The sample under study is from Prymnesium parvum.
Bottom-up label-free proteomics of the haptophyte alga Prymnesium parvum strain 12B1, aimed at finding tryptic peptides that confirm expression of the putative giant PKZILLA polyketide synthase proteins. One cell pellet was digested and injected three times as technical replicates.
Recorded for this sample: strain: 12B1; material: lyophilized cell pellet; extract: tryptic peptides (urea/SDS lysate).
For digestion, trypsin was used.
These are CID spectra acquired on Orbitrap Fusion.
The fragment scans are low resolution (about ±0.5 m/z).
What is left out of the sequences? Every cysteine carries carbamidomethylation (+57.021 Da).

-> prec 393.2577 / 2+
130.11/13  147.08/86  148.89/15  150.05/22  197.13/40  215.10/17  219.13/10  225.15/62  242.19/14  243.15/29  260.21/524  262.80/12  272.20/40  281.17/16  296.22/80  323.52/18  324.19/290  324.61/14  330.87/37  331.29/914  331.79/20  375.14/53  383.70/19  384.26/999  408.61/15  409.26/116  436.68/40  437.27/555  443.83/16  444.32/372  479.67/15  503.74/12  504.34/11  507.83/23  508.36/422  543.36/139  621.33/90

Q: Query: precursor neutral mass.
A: The expression (m/z − 1.00728) × 2 evaluates to 784.501 Da.

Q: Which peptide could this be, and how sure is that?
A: ELVLALK
ID confidence: very strong

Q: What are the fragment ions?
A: 147.08: y1 | 260.21: y2 | 331.29: y3 | 444.32: y4 | 543.36: y5 | 272.20: y5++ | 225.15: b2-H2O | 324.19: b3-H2O | 437.27: b4-H2O | 508.36: b5-H2O | 621.33: b6-H2O | 384.26: precursor-H2O++